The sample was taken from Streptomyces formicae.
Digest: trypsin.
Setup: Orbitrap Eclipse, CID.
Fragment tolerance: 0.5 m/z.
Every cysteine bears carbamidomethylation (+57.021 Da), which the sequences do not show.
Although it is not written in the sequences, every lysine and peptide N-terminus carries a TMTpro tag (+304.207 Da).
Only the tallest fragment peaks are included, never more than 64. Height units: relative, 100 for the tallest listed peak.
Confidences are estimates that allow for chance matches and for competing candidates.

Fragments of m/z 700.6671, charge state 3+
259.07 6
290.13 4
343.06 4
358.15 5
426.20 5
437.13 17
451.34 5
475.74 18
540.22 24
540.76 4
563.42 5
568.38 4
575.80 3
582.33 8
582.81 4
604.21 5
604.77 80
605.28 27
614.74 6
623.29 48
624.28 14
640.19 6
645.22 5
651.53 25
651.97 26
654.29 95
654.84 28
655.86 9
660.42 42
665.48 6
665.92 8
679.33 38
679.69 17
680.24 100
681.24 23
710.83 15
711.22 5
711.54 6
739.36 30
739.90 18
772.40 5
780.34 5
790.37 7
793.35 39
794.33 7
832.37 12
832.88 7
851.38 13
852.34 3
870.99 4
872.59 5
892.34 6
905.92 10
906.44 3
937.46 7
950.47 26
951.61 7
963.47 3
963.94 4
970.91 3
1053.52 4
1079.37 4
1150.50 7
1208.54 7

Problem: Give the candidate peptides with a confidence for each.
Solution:
1. TDGSDAVEEVIGWM[Oxidation]DR (99%)

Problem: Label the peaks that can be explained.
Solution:
| m/z | ion |
|---|---|
| 290.13 | y2 |
| 437.13 | y3 |
| 623.29 | y4 |
| 680.24 | y5 |
| 793.35 | y6 |
| 892.34 | y7 |
| 1150.50 | y9 |
| 575.80 | y9++ |
| 790.37 | y14++ |
| 780.34 | b5 |
| 851.38 | b6 |
| 950.47 | b7 |
| 475.74 | b7++ |
| 1079.37 | b8 |
| 540.22 | b8++ |
| 1208.54 | b9 |
| 604.77 | b9++ |
| 654.29 | b10++ |
| 710.83 | b11++ |
| 739.36 | b12++ |
| 832.37 | b13++ |
| 905.92 | b14++ |
| 963.47 | b15++ |
| 651.97 | y11-H2O++ |
| 624.28 | y4 13C |
| 681.24 | y5 13C |
| 794.33 | y6 13C |
| 852.34 | b6 13C |
| 951.61 | b7 13C |

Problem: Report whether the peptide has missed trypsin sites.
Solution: No.

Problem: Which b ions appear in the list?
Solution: b5, b6, b7, b8, b9, b10, b11, b12, b13, b14 and b15.

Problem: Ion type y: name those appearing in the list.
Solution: y2, y3, y4, y5, y6, y7, y9 and y14.

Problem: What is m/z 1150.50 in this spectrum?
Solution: The m/z 1150.50 peak is y9, meaning the last 9 residues (EEVIGWMDR), charge 1+.